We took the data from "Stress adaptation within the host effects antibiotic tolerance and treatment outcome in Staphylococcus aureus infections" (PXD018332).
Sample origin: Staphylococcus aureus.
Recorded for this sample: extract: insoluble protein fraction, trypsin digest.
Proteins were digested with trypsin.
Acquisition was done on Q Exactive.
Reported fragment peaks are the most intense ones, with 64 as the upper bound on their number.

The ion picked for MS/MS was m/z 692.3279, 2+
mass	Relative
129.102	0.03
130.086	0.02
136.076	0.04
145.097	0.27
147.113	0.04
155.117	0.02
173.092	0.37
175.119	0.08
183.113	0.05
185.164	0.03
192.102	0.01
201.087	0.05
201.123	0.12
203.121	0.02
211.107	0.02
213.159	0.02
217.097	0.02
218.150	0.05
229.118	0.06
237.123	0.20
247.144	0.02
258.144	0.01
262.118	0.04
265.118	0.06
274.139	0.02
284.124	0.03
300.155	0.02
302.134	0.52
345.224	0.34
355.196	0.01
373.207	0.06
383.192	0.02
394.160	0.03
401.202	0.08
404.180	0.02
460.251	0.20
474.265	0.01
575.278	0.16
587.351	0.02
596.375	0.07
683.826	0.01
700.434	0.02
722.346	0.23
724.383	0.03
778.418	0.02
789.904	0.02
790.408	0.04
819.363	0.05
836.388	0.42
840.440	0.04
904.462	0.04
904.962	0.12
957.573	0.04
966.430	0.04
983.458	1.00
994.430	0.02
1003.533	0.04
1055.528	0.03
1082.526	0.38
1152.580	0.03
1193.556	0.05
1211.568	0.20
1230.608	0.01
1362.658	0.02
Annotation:
ion	m/z
y1+ +R	175.12
y3+ +GI	345.22
y4+ +D	460.25
y5+ +D	575.28
y6+ +F	722.35
y7+ +N	836.39
y8+ +F	983.46
y9+ +V	1082.53
y10+ +E	1211.57
b2+ +TA	173.09
b3+ +E	302.13
b4+ +V	401.20
y7-NH3+	819.36
y8-NH3+	966.43
y10-H2O+	1193.56
b3-H2O+	284.12
b4-H2O+	383.19
a2+	145.10
a3+	274.14
a4+	373.21
internal AE	201.09
internal EV-CO	201.12
internal EV-H2O	211.11
internal EV	229.12
internal VF	247.14
internal FN	262.12
internal AEV	300.16
Peptide: TAEVFNFDDGIR (firm)
Mods: none; Formula: C61H90N16O21; Theoretical neutral mass: 1382.6466 Da; Share of listed intensity explained: 78%; Order taken from the database: T1-A2, G10-I11